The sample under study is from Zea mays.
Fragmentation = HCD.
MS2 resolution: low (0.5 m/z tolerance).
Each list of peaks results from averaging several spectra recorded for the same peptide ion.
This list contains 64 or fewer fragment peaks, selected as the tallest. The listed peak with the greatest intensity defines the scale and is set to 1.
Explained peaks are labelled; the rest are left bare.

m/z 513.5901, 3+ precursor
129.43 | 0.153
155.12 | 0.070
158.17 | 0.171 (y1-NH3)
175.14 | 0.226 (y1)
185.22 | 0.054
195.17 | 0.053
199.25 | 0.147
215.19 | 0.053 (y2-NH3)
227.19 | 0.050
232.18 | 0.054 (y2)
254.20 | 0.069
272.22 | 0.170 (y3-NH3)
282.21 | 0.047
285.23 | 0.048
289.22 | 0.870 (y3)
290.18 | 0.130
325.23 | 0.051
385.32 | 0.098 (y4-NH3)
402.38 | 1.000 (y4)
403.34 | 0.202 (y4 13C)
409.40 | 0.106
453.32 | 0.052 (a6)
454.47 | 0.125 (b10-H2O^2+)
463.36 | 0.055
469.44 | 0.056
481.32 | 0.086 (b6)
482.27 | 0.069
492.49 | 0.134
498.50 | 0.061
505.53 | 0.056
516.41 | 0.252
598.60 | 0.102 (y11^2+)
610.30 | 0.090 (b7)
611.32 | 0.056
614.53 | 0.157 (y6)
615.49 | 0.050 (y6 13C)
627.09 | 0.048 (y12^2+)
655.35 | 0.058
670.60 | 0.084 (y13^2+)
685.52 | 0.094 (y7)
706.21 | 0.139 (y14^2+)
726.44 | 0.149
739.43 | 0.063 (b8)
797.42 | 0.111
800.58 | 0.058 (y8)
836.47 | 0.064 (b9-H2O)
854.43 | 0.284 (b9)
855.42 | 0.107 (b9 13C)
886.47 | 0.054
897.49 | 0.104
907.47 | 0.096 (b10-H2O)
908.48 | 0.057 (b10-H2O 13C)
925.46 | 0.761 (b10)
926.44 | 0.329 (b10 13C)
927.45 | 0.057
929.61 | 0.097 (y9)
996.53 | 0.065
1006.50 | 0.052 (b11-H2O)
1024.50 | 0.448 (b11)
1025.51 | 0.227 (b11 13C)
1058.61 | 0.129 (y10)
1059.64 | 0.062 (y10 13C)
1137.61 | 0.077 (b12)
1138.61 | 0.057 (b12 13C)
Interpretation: GAASGHEEDAVLLGGR, 99%
Molecular formula: C63H103N21O24; Bonds covered: 14 of 15; Order taken from the database: G1-A2